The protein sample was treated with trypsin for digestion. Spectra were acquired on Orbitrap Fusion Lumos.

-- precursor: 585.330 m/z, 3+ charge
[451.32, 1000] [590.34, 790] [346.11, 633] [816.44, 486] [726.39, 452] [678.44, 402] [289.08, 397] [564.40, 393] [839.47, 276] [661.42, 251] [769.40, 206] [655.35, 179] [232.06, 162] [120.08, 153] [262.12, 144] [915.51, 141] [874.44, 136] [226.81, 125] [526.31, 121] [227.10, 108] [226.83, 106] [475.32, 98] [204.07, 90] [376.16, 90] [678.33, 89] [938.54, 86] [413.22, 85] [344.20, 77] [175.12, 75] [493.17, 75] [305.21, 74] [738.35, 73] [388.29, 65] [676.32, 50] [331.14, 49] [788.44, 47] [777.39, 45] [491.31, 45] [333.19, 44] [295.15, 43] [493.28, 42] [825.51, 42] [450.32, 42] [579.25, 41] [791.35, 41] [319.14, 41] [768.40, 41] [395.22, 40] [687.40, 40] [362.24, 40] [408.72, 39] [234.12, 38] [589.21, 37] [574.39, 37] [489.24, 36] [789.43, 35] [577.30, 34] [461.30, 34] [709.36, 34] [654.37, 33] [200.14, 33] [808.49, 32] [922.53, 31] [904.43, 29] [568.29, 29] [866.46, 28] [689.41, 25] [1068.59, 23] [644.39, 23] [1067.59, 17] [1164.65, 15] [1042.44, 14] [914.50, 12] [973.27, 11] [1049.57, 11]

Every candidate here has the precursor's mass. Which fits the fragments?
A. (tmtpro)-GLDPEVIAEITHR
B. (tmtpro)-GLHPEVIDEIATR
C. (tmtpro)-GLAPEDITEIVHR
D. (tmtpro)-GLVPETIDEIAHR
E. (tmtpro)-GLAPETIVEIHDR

Option A: (tmtpro)-GLDPEVIAEITHR. Totals of matched b and y ions: 14 for A, 3 for B, 3 for C, 4 for D and 4 for E.

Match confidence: very strong
Matched peaks:
y1	175.12
y3	413.22
y4	526.31
y5	655.35
y6	726.39
y7	839.47
y8	938.54
y9	1067.59
b1	362.24
b2	475.32
b3	590.34
b4	687.40
b5	816.44
b6	915.51
y2-NH3	295.15
y3-H2O	395.22
y6-NH3	709.36
y9-H2O	1049.57
a5	788.44
cleaved tag	305.21
y9 iso1	1068.59